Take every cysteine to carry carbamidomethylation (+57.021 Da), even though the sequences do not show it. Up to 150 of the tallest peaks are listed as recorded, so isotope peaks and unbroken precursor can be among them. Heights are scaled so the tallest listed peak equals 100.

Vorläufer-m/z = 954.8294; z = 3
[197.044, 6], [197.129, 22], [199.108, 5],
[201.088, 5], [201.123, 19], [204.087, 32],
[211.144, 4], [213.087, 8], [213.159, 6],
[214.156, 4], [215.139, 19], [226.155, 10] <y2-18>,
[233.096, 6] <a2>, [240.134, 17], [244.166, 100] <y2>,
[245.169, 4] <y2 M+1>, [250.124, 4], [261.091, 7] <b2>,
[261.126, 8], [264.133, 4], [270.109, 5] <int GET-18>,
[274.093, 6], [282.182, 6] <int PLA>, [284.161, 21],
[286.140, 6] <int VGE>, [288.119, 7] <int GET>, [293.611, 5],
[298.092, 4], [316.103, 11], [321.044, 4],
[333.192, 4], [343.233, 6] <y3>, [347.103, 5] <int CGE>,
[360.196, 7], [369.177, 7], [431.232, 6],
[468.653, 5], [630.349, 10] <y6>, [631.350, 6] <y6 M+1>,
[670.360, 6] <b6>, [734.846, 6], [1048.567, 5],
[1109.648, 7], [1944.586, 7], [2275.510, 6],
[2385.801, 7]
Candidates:
1. MEKPLACGEEVSITIQYAIVGETVPK, low, 60%
2. none of these, low, 40%
Precursor neutral mass: 2861.466 Da

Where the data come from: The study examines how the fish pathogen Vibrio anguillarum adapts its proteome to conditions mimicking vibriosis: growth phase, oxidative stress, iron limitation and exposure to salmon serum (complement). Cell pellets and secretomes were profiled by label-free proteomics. Recorded for this sample: organism: Vibrio anguillarum. Digestion enzyme: trypsin. Fragment spectra were generated by HCD and measured on Q Exactive.